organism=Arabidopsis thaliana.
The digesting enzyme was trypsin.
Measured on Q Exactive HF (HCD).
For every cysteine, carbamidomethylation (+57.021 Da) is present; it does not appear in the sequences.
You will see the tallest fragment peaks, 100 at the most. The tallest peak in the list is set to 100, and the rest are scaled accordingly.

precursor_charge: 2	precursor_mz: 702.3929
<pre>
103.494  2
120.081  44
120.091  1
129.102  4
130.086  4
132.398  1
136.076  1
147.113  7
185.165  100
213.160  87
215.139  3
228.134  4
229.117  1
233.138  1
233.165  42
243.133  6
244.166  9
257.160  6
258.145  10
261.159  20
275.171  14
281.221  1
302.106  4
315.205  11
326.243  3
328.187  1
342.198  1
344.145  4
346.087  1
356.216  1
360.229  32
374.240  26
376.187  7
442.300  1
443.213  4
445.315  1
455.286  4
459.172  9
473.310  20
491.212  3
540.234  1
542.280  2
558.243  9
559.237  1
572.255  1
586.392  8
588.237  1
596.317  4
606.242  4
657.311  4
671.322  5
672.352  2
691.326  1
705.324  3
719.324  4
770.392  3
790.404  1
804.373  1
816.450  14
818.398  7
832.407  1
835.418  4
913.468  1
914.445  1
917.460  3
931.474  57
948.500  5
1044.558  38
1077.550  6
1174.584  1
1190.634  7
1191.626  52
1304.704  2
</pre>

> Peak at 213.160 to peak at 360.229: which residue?
Here the gap is 147.069, a match for phenylalanine (F) with its residue mass of 147.068.

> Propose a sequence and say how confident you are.
VLFLDDDIVVQK
How sure: 0.99

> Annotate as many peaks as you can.
147.113 [y1] | 275.171 [y2] | 374.240 [y3] | 586.392 [y5] | 816.450 [y7] | 1044.558 [y9] | 1191.626 [y10] | 596.317 [y10^2+] | 1304.704 [y11] | 213.160 [b2] | 360.229 [b3] | 473.310 [b4] | 818.398 [b7] | 931.474 [b8] | 129.102 [y1-H2O] | 130.086 [y1-NH3] | 257.160 [y2-H2O] | 258.145 [y2-NH3] | 914.445 [y8-NH3] | 913.468 [b8-H2O] | 185.165 [a2] | 445.315 [a4] | 228.134 [internal VQ] | 229.117 [internal LD] | 233.165 [internal LF-CO] | 261.159 [internal LF] | 328.187 [internal DIV] | 344.145 [internal LDD] | 346.087 [internal DDD] | 376.187 [internal FLD] | 443.213 [internal DDIV] | 459.172 [internal LDDD] | 491.212 [internal FLDD] | 120.081 [F immonium]

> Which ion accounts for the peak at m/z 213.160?
mz=213.160; ion=b2; description=the first 2 residues (VL), charge 1+

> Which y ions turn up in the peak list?
y1, y2, y3, y5, y7, y9, y10 and y11.

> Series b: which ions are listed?
b2, b3, b4, b7 and b8.